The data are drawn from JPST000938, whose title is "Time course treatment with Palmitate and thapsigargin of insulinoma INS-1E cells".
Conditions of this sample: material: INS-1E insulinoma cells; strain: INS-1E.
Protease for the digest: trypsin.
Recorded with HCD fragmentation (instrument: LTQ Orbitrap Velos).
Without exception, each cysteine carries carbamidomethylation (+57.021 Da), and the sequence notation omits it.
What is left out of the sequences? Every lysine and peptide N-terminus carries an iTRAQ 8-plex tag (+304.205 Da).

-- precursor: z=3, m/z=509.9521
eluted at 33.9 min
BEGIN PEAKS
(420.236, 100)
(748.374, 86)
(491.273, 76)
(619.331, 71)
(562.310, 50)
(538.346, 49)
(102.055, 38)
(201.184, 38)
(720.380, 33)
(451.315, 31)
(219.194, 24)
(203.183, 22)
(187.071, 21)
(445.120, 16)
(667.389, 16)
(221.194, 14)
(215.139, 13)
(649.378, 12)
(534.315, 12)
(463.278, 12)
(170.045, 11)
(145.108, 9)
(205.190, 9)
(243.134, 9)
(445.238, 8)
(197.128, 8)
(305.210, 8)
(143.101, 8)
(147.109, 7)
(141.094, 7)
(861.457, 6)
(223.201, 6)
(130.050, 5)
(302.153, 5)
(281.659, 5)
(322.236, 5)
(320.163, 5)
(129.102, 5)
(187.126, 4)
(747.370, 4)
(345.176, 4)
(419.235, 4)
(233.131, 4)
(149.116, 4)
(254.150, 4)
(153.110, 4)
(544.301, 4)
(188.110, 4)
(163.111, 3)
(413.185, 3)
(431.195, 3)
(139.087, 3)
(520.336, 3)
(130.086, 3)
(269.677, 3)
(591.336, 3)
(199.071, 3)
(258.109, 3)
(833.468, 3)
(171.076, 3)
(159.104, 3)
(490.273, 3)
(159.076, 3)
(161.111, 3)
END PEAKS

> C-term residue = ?
Lysine [K].

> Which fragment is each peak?
imm(E) at 102.055, int(GE-CO) at 159.076, int(GE) at 187.071, int(EL-CO) at 215.139, int(EL) at 243.134, int(AGE) at 258.109, y2^2 at 269.677, intact tag at 305.210, b1 at 420.236, y1 at 451.315, a2 at 463.278, b2 at 491.273, y2-H2O at 520.336, a3 at 534.315, y2 at 538.346, b3-H2O at 544.301, b3 at 562.310, a4 at 591.336, b4 at 619.331, y3-H2O at 649.378, y3 at 667.389, a5 at 720.380, b5 at 748.374, a6 at 833.468, b6 at 861.457

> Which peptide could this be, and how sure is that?
1) DAAGELESK	99%

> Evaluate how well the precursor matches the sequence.
The m/z should be 509.9540 in theory, so the error is -3.7 ppm.